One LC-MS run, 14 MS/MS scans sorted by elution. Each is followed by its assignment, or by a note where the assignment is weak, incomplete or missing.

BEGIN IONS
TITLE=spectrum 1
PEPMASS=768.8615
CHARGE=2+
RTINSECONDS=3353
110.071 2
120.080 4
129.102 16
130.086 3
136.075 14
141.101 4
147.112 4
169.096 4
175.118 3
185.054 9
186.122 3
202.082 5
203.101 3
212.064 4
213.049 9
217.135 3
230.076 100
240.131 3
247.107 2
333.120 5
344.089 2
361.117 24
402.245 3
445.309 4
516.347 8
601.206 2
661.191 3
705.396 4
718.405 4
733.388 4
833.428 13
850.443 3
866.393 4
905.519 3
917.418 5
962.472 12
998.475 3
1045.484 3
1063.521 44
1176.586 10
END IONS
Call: DNMITEDSDAK[Carbamidomethyl]LK (likely)
Annotated peaks: 230.076 is b(2), 1063.521 is y(9), 361.117 is b(3), 129.102 is y(1)-H2O, 833.428 is y(7), 962.472 is y(8), 213.049 is b(2)-NH3, 516.347 is y(4), 333.120 is a(3), 202.082 is a(2), 147.112 is y(1), 718.405 is y(6), 212.064 is b(2)-H2O, 445.309 is y(3), 130.086 is y(1)-NH3, 344.089 is b(3)-NH3

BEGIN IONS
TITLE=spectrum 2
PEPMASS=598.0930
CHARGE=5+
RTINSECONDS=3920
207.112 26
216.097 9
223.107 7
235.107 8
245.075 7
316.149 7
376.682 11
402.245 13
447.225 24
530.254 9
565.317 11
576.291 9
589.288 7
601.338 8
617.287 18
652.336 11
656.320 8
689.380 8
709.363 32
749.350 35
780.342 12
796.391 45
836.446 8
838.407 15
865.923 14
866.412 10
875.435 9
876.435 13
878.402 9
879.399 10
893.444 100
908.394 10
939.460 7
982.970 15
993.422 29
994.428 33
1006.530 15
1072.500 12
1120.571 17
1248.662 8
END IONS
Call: TNKADSYQISFSEEHKNLPSGSYQVR with an M+1 precursor (confident)
PTMs: none
Protein's organism: Mytilus edulis
Annotated peaks: 893.444 is y(8), 796.391 is y(7), 709.363 is y(6), 207.112 is int. SF-CO, 447.225 is y(8)^2, 617.287 is b(6), 1120.571 is y(10), 982.970 is y(17)^2, 1006.530 is y(9), 865.923 is y(15)^2, 402.245 is y(3), 876.435 is y(8)-H2O+i, 780.342 is b(7), 652.336 is y(5), 530.254 is b(5), 216.097 is b(2), 875.435 is y(8)-H2O, 1248.662 is y(11), 235.107 is int. SF, 589.288 is a(6), 939.460 is y(16)^2

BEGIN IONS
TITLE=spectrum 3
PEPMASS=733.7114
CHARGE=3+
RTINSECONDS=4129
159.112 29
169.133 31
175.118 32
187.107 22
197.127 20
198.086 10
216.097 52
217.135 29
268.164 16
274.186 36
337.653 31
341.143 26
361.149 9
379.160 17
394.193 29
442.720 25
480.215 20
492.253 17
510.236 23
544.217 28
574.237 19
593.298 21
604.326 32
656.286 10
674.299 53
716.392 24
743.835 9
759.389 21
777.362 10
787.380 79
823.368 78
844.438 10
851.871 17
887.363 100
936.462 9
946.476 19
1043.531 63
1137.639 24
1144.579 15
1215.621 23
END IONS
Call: HGHGVGEIPVATPDQVSLQEK with an M+1 precursor (probable)
PTMs: none
Annotated peaks: 787.380 is b(8), 1043.531 is y(9), 674.299 is b(7), 604.326 is y(5), 337.653 is b(7)^2, 394.193 is b(8)^2, 341.143 is int. PDQ, 442.720 is b(9)^2, 1215.621 is y(11), 759.389 is a(8), 946.476 is y(8), 492.253 is b(10)^2, 268.164 is int. PVA, 1144.579 is y(10), 656.286 is b(7)-H2O

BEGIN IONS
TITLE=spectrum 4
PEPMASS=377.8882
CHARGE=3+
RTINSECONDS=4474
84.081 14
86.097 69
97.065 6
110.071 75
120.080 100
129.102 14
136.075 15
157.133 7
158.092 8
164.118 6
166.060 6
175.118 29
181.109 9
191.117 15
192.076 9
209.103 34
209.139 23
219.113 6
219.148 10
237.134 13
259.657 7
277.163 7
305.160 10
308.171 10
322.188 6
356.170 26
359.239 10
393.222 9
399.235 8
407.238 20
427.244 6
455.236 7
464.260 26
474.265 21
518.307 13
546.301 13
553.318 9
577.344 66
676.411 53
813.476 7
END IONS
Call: none found

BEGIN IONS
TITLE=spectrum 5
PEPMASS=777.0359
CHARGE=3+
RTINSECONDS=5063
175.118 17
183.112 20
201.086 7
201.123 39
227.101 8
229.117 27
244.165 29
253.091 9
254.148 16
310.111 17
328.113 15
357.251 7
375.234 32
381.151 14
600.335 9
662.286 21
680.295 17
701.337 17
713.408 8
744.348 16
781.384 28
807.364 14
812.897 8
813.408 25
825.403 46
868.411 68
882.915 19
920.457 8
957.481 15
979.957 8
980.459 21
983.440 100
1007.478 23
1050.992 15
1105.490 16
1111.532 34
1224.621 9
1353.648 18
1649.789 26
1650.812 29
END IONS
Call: none found

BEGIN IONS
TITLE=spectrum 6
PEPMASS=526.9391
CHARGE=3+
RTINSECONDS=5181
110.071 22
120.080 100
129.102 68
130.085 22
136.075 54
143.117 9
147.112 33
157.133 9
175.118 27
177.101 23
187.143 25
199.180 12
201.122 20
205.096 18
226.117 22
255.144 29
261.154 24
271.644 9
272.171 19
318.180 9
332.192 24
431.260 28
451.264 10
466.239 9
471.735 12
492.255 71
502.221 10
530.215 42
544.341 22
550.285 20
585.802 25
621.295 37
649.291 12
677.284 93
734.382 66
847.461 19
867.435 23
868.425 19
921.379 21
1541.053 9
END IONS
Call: DREEFPM[Oxidation]ILVANK with an M+1 precursor (confident)
PTMs: oxidation on M7
Protein's organism: Mytilus edulis
Annotated peaks: 120.080 is imm F, 677.284 is b(5), 129.102 is y(1)-H2O, 530.215 is b(4), 147.112 is y(1), 431.260 is y(4), 332.192 is y(3), 261.154 is y(2), 130.085 is y(1)-NH3, 544.341 is y(5), 921.379 is b(7), 649.291 is a(5), 502.221 is a(4), 451.264 is y(8)^2

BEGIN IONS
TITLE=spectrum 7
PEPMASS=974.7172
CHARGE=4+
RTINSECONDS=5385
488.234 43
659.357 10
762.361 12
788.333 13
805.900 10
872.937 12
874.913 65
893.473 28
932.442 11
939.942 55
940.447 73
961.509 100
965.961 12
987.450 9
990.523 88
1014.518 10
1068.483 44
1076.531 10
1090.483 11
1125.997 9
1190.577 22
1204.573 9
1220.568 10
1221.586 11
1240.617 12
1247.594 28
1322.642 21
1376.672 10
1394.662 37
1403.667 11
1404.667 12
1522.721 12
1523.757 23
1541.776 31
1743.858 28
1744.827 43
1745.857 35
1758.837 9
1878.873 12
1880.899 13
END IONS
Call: VTLPYTHTTPEYLQNPC[Carbamidomethyl]PGDSSLTC[Carbamidomethyl]APPHSFLHR with an M+2 precursor (likely) or VTLPYTHTTPEYLQN[Deamidated]PC[Carbamidomethyl]PGDSSLTC[Carbamidomethyl]APPHSFLHR with an M+1 precursor (unlikely)
Either deamidation, or the instrument picked a heavier isotope.
Annotated peaks under the best match: 990.523 is y(8), 940.447 is y(17)^2+i, 939.942 is y(17)^2, 1068.483 is y(19)^2, 893.473 is y(7), 1322.642 is y(11), 1522.721 is y(13), 1240.617 is b(11), 1878.873 is y(17), 1404.667 is b(12)+i, 1221.586 is y(10), 1403.667 is b(12), 1014.518 is b(9), 659.357 is y(5), 1204.573 is y(10)-NH3, 1758.837 is b(15)

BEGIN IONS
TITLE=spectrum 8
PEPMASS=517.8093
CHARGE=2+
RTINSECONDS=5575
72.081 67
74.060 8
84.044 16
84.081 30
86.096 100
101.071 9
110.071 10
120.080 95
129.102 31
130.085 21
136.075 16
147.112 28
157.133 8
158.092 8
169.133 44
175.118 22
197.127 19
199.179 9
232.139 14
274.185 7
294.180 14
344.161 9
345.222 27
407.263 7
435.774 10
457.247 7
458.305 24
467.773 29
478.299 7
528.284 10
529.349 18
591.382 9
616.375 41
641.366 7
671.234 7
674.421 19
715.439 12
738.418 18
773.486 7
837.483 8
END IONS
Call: VPVM[Oxidation]LALFK with an M+1 precursor (confident)
PTMs: oxidation on M4
Protein's organism: Mytilus edulis
Annotated peaks: 86.096 is imm L/I, 120.080 is imm F, 72.081 is imm V, 169.133 is a(2), 129.102 is y(1)-H2O, 84.081 is imm K-NH3, 467.773 is y(8)^2, 147.112 is y(1), 130.085 is y(1)-NH3, 674.421 is y(6)-CH4SO, 197.127 is b(2), 738.418 is y(6), 294.180 is y(2), 528.284 is int. PVM[Oxidation]LA, 435.774 is y(8)-CH4SO^2, 591.382 is y(5), 344.161 is int. PVM[Oxidation], 837.483 is y(7), 773.486 is y(7)-CH4SO, 457.247 is int. PVM[Oxidation]L, 478.299 is y(4), 407.263 is y(3), 641.366 is int. PVM[Oxidation]LAL

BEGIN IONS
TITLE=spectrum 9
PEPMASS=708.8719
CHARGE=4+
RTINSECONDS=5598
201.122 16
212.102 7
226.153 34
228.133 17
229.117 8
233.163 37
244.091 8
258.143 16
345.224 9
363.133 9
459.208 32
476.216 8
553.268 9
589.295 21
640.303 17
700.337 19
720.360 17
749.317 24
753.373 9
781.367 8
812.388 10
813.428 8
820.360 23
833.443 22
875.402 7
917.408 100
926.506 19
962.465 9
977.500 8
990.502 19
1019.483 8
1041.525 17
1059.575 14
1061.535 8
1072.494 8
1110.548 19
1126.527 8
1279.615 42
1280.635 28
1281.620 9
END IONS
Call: IFSTNHLIDLTAPKPGYSDQGSVIEK with an M+2 precursor (possible)
Annotated peaks: 1279.615 is y(12), 233.163 is a(2), 700.337 is b(6), 926.506 is b(8), 1041.525 is b(9), 640.303 is y(12)^2, 258.143 is y(2)-H2O, 962.465 is y(9), 813.428 is b(7)

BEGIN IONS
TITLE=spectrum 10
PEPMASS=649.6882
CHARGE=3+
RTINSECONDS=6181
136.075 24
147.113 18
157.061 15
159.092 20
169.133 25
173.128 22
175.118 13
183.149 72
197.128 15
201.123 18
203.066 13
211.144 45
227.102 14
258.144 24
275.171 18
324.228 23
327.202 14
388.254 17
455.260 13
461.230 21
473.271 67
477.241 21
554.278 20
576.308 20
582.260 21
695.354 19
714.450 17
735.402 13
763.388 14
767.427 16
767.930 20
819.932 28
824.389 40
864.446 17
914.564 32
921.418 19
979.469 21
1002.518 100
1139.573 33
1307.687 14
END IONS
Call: SDPILISLKDEYVPTQK with an M+1 precursor (confident)
PTMs: none
Protein's organism: Mytilus edulis
Annotated peaks: 473.271 is y(4), 258.144 is y(2)-NH3, 136.075 is imm Y, 324.228 is int. PIL, 979.469 is y(8), 767.930 is y(13)^2+i, 275.171 is y(2), 147.113 is y(1), 864.446 is y(7), 767.427 is y(13)^2, 1307.687 is y(11), 735.402 is y(6), 455.260 is y(4)-H2O, 203.066 is b(2)

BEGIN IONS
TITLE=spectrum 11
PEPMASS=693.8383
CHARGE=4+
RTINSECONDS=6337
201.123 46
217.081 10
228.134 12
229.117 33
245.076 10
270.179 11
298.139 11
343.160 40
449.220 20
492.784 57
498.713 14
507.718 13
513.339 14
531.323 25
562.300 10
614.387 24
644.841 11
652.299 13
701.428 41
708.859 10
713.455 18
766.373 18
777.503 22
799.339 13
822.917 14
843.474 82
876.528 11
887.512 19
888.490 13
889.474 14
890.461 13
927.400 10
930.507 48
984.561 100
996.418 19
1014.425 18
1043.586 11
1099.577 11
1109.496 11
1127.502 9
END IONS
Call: DSIAHQM[Oxidation]QSILDESTDPWGIKVER with an M+1 precursor (confident)
PTMs: oxidation on M7
Protein's organism: Mytilus edulis
Annotated peaks: 984.561 is y(8), 492.784 is y(8)^2, 201.123 is int. SI, 701.428 is y(6), 229.117 is int. LD, 531.323 is y(4), 887.512 is y(7), 996.418 is b(9)-H2O, 1014.425 is b(9), 766.373 is y(13)^2, 822.917 is y(14)^2, 498.713 is b(9)-H2O^2, 507.718 is b(9)^2, 652.299 is b(6), 799.339 is b(7), 1109.496 is b(10)-H2O, 1099.577 is y(9), 298.139 is b(3)-H2O, 245.076 is int. DE, 217.081 is int. ES, 927.400 is b(8), 708.859 is y(12)^2, 1127.502 is b(10)

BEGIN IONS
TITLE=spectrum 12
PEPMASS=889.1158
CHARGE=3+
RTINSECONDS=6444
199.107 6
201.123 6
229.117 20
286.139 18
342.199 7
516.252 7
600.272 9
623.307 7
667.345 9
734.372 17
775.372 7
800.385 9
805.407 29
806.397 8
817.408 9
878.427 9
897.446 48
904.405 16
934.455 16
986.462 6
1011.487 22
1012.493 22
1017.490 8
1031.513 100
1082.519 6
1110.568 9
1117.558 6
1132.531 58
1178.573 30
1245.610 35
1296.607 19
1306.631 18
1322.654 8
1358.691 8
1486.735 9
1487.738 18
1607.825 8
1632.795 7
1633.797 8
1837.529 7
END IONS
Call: RTPQYEEIDLLQFPEATQTTGAR with an M+1 precursor (confident)
PTMs: none
Protein's organism: Mytilus edulis
Annotated peaks: 1031.513 is y(10), 1132.531 is b(9), 1245.610 is b(10), 1178.573 is y(11), 805.407 is y(8), 229.117 is int. ID, 1487.738 is b(12)+i, 1306.631 is y(12), 734.372 is y(7), 904.405 is b(7), 934.455 is y(9), 1486.735 is b(12), 817.408 is b(13)^2, 1633.797 is b(13), 1017.490 is b(8), 1358.691 is b(11), 516.252 is y(10)^2, 623.307 is b(10)^2, 342.199 is int. IDL, 775.372 is b(6), 201.123 is int. ID-CO, 199.107 is int. TP, 1082.519 is y(19)-H2O^2

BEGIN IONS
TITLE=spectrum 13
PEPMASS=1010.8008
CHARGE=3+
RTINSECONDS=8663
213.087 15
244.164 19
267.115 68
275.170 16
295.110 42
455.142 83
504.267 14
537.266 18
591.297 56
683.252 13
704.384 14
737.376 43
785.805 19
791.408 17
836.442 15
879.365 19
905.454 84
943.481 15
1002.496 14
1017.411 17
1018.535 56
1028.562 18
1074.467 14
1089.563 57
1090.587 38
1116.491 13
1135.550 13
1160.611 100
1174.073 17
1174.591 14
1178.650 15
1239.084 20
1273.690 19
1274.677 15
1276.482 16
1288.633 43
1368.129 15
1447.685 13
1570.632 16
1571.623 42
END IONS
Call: M[Oxidation]FC[Carbamidomethyl]VESQEEREEWIAAINSISDELK with an M+1 precursor (confident)
PTMs: oxidation on M1 and carbamidomethylation on C3
Protein's organism: Mytilus edulis
Annotated peaks: 1160.611 is y(11), 905.454 is y(8), 455.142 is b(3), 267.115 is a(2), 1089.563 is y(10), 1018.535 is y(9), 591.297 is y(5), 295.110 is b(2), 1571.623 is b(12)+i, 1273.690 is y(12), 785.805 is b(12)^2, 1174.073 is y(20)^2, 791.408 is y(7), 1570.632 is b(12), 1368.129 is y(23)^2, 704.384 is y(6), 504.267 is y(4), 683.252 is b(5)

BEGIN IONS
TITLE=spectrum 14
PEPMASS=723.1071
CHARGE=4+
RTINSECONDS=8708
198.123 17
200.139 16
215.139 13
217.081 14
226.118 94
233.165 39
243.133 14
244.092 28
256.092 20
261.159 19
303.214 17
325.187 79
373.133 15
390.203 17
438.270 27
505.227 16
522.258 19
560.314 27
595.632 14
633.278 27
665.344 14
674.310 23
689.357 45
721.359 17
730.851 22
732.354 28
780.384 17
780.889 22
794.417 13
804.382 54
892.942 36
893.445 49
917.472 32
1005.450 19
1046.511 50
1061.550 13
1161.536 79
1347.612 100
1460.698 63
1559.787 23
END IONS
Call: FLEDQVGTDVPQVIWDELDEQEKR with an M+1 precursor (confident)
PTMs: none
Protein's organism: Mytilus edulis
Annotated peaks: 1347.612 is y(10), 226.118 is int. PQ, 1161.536 is y(9), 325.187 is int. VPQ, 1460.698 is y(11), 804.382 is y(6), 1046.511 is y(8), 893.445 is y(14)^2+i, 689.357 is y(5), 233.165 is a(2), 892.942 is y(14)^2, 917.472 is y(7), 732.354 is b(6), 244.092 is int. DQ, 438.270 is int. PQVI, 560.314 is y(4), 674.310 is y(10)^2, 730.851 is y(11)^2, 780.889 is y(12)^2+i, 261.159 is b(2), 1005.450 is b(9), 303.214 is y(2), 198.123 is int. PQ-CO, 390.203 is b(3), 780.384 is y(12)^2, 505.227 is b(4), 373.133 is int. EDQ, 217.081 is int. TD, 243.133 is int. LE, 595.632 is y(14)^3, 215.139 is int. LE-CO

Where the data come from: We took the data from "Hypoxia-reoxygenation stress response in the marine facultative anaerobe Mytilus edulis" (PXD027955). Organism: Mytilus edulis. The study tests how isolated mitochondria of the blue mussel respond to acute hypoxia-reoxygenation stress (10 min anoxia then 15 min reoxygenation) compared with normoxic controls. Enriched mitochondrial phosphoproteins were analysed by label-free LC-MS/MS in five biological replicates per condition. The sample: material: digestive gland mitochondria; extract: phosphoprotein enrichment; treatment: normoxic control. The enzyme used for digestion was trypsin. Measurements were performed with Q Exactive as the instrument.